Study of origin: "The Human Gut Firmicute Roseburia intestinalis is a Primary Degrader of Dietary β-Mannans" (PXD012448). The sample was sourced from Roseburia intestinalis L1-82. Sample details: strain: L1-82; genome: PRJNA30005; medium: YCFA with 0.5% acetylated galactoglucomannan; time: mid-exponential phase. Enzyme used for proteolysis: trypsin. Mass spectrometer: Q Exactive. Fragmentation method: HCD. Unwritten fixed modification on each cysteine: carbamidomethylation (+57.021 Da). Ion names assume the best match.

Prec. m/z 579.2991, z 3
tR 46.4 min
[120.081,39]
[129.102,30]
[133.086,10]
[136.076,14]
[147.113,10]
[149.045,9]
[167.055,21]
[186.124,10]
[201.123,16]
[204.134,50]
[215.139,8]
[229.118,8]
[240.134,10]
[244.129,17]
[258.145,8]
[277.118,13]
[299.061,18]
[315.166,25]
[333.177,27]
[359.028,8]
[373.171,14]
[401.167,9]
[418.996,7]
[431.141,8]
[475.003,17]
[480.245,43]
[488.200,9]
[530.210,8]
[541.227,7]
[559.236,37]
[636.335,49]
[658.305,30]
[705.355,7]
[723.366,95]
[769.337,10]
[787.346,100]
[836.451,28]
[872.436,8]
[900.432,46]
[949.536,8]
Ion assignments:
m/z 147.11: y1+
m/z 204.13: y2+
m/z 333.18: y3+
m/z 480.25: y4+
m/z 636.34: y6+
m/z 723.37: y7+
m/z 836.45: y8+
m/z 949.54: y9+
m/z 258.15: b2+
m/z 373.17: b3+
m/z 488.20: b4+
m/z 559.24: b5+
m/z 658.31: b6+
m/z 787.35: b7+
m/z 900.43: b8+
m/z 129.10: y1-H2O+
m/z 186.12: y2-H2O+
m/z 315.17: y3-H2O+
m/z 705.36: y7-H2O+
m/z 240.13: b2-H2O+
m/z 541.23: b5-H2O+
m/z 769.34: b7-H2O+
m/z 872.44: a8+
m/z 201.12: internal LS
m/z 229.12: internal VE
m/z 244.13: internal SGV
m/z 277.12: internal FE
m/z 401.17: internal DDAV
m/z 431.14: internal EDDA
m/z 120.08: F immonium
Peptide call: KEDDAVEILSGVFEGK 99%
Molecular formula: C76H122N18O28
Precursor mass error: +4.5 ppm
Intensity explained: 87%
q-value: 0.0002
Observed mass: 1734.875 Da
Residues the ladder does not order: K1-E2, G11-V12